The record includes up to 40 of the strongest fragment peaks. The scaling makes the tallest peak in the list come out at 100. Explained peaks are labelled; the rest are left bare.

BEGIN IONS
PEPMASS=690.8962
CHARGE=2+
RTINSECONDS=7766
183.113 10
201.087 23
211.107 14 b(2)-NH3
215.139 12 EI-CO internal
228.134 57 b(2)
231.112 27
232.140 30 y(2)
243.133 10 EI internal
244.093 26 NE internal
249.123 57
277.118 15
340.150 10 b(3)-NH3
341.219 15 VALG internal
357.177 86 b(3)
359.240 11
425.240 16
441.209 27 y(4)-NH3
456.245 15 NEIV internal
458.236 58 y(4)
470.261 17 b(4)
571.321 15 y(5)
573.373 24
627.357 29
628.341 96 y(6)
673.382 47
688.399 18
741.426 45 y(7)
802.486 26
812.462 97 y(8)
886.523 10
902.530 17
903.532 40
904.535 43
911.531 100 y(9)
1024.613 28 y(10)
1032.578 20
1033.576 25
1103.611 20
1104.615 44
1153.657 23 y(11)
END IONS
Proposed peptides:
1) LNEIVALGIPEGR, probability 99%
Theoretical neutral mass: 1379.7773 Da
Error: +0.4 ppm
Bond coverage: 9 of 12
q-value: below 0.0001
Species: Chlorobaculum tepidum
Residues the ladder does not order: L1-N2, P10-E11, G12-R13
Further peaks fit a co-eluting peptide: EFAETLDTIAIR [z=2] - b(2) 277.118, y(3) 359.240, y(5) 573.373, y(6) 688.399, y(8) 902.530

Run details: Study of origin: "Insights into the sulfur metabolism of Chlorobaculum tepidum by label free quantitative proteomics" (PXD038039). Source species: Chlorobaculum tepidum TLS. Conditions of this sample: material: whole cell lysate; time: 40 hours post incubation. Enzymatic digestion was performed using trypsin. MS/MS fragmentation: HCD.